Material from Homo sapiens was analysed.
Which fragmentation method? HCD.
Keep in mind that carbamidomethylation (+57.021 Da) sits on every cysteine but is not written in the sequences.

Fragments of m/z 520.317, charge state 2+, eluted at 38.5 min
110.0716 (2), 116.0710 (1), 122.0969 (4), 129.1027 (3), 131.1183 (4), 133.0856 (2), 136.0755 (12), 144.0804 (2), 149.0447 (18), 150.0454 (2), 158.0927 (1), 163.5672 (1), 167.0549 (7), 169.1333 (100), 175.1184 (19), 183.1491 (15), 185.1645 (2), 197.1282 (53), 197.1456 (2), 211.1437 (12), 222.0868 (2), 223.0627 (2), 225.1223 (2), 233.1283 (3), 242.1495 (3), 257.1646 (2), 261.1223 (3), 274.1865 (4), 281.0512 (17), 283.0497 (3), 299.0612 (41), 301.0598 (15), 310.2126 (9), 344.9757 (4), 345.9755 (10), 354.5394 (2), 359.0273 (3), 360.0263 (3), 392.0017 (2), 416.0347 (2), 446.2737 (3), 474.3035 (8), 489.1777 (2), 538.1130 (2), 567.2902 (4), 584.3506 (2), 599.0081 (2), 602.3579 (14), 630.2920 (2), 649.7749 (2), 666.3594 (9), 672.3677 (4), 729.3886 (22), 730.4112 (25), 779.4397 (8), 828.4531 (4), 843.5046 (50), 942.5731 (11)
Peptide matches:
- PVLQQSLVR (0.99)
Modified residues: none
Formula: C46H82N14O13
Monoisotopic mass: 1038.6186 Da
Source protein: Exosome complex component MTR3 (EXOSC6, Q5RKV6)
Measured neutral mass: 1038.619 Da
Fragment ions: {"y1+ +R": 175.12, "y2+ +V": 274.19, "y4+ +SL": 474.30, "y5+ +Q": 602.36, "y7+ +LQ": 843.50, "y8+ +V": 942.57, "b2+ +PV": 197.13, "b3+ +L": 310.21, "y1-NH3+": 158.09, "y5-H2O+": 584.35, "a2+": 169.13, "internal-LQ": 242.15}